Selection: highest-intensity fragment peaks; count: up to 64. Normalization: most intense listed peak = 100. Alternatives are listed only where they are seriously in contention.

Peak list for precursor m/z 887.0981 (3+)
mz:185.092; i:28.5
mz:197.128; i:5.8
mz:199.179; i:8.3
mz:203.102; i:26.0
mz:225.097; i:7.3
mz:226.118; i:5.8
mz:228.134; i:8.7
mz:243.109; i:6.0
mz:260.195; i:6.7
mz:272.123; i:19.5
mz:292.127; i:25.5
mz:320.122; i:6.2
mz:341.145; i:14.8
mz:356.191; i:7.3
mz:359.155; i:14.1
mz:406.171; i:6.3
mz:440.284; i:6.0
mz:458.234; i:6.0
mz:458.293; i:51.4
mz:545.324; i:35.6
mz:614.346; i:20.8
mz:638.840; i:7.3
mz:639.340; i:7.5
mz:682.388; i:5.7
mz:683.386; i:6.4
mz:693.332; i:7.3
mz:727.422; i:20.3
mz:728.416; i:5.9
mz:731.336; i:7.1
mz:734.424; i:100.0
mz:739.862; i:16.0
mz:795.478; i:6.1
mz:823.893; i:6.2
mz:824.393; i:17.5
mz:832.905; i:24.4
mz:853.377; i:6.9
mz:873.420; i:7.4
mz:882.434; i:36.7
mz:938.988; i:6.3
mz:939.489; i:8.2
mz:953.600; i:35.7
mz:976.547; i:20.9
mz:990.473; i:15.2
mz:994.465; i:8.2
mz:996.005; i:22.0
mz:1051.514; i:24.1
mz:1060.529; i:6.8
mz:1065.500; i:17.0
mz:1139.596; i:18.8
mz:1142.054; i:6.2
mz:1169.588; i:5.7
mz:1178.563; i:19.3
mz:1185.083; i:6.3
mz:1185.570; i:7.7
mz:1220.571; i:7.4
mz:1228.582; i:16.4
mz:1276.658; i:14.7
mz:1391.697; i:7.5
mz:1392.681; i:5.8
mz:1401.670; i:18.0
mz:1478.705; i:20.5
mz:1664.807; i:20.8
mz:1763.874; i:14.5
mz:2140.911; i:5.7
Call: TTSSYQNLVWSDHSQELHSPTLK at M+1 - 65%; alternatively TTSSYQ[Deamidated]NLVWSDHSQELHSPTLK - 25%
Deamidation and a 13C precursor both add about 1 Da.
Measured neutral mass: 2658.272 Da (M+1 peak)
Assignments (top candidate): 260.195 [y2], 458.293 [y4], 545.324 [y5], 682.388 [y6], 795.478 [y7], 1139.596 [y10], 1276.658 [y11], 638.840 [y11++], 1391.697 [y12], 1478.705 [y13], 739.862 [y13++], 1664.807 [y14], 832.905 [y14++], 1763.874 [y15], 882.434 [y15++], 938.988 [y16++], 996.005 [y17++], 1185.083 [y20++], 1228.582 [y21++], 203.102 [b2], 994.465 [b9], 440.284 [y4-H2O], 823.893 [y14-H2O++], 824.393 [y14-NH3++], 873.420 [y15-H2O++], 1051.514 [y18-NH3++], 185.092 [b2-H2O], 272.123 [b3-H2O], 359.155 [b4-H2O], 225.097 [internal HS], 228.134 [internal NL], 243.109 [internal QN], 292.127 [internal YQ], 356.191 [internal QNL], 406.171 [internal YQN], 639.340 [y11++ 13C], 683.386 [y6 13C], 939.489 [y16++ 13C]

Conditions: Taxon: Homo sapiens. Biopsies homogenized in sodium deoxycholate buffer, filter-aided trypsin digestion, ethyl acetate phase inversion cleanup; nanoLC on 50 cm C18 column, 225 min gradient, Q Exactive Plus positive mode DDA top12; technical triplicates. The proteins underwent trypsin digestion. Note that fragmentation was by HCD.